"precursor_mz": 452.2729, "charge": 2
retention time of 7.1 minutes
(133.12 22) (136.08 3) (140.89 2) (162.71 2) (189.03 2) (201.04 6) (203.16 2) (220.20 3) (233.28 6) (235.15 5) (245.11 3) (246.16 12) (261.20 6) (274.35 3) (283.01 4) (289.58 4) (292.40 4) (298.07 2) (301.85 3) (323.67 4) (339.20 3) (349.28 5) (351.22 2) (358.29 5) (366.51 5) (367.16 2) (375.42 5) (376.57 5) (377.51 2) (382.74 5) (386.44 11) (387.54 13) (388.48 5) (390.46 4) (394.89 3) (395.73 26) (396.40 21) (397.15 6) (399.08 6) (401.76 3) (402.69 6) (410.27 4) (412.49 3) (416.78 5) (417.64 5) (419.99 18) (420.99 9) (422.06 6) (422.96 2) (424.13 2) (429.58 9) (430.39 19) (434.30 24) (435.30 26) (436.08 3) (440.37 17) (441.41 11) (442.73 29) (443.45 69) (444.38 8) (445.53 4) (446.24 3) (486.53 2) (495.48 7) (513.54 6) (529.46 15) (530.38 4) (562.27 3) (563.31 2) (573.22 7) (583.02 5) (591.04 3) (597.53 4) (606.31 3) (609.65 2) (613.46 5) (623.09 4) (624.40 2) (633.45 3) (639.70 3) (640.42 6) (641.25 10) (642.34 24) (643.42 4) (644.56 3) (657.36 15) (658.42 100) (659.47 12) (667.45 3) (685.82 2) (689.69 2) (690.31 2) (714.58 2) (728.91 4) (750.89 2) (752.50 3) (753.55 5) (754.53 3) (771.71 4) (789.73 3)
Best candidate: K(+4)LESQYK(+4), probability 0.95
Chemical formula: C40H58[2H]8N10O13 | Calculated mass: 902.5313 Da | Precursor error: -0.1 ppm | Order taken from the database: S4-K7
Peak identities: y5 658.42 | precursor-H2O++ 443.45 | y1-H2O 133.12 | y4 529.46 | b2 246.16 | y5 isotope 659.47 | y6++ 386.44 | b3 375.42 | b3-NH3 358.29 | y4 isotope 530.38 | immonium Y 136.08

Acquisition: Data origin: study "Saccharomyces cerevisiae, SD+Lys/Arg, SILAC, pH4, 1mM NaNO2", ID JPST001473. Sample from Saccharomyces cerevisiae. The study asks how nitrite-derived reactive nitrogen species impair yeast ethanol fermentation, focusing on tyrosine nitration of pyruvate decarboxylase Pdc1. For proteomics, a SILAC design was used: light-labelled untreated cells and heavy-labelled cells treated with 1 mM acidified nitrite for 1 h were mixed, separated by SDS-PAGE, and the gel slices were digested and analysed to find nitrated or aminotyrosine peptides. Digest: trypsin. The instrument in this experiment was LTQ Orbitrap; ions were fragmented by CID. MS2 resolution: low (0.5 m/z tolerance).